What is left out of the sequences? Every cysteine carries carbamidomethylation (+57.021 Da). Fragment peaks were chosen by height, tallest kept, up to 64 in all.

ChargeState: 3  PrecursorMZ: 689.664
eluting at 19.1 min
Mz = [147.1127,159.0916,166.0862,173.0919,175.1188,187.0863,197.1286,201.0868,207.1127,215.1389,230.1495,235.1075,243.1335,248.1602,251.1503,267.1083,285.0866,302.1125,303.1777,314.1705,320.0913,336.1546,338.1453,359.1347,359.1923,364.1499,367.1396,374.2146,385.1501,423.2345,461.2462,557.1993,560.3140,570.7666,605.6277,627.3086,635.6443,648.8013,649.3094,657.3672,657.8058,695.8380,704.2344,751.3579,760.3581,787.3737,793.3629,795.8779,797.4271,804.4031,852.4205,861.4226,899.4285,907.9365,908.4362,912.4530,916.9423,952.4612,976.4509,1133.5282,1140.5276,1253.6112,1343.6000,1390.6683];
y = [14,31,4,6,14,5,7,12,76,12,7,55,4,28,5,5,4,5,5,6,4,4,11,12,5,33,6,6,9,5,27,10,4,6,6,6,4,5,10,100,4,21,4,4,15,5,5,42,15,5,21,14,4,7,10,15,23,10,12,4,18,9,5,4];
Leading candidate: YAEIAEHLGYRDGNTETK (very high, 99%)
Modifications: none; Calculated mass: 2065.9705 Da; Backbone bonds with an ion: 11 of 17; Neutral mass: 2065.970 Da
Interpreted peaks: 207.11 [a2] | 235.11 [b2] | 795.88 [y14 2+] | 364.15 [b3] | 248.16 [y2] | 916.94 [y16 2+] | 695.84 [y12 2+] | 852.42 [y15 2+] | 1140.53 [y10] | 760.36 [y13 2+] | 147.11 [y1] | 201.09 [AE internal] | 215.14 [EI-CO internal] | 338.15 [AEH internal] | 952.46 [y17 2+] | 908.44 [y16-NH3 2+] | 649.31 [y6] | 1253.61 [y11] | 230.15 [y2-H2O] | 907.94 [y16-H2O 2+] | 314.17 [AEI internal] | 627.31 [y11 2+] | 173.09 [AE-CO internal] | 570.77 [y10 2+] | 251.15 [HL internal] | 267.11 [EH internal] | 359.19 [y3-H2O] | 1390.67 [y12] | 243.13 [EI internal] | 336.15 [a3] | 751.36 [y13-H2O 2+]

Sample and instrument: The sample is from Aliivibrio salmonicida LFI1238. The sample: strain: LFI1238; medium: minimal medium with 1% beta-chitin as sole carbon source; time: mid-exponential phase. Enzymatic digestion was performed using trypsin. Fragmentation: HCD; instrument: Q Exactive.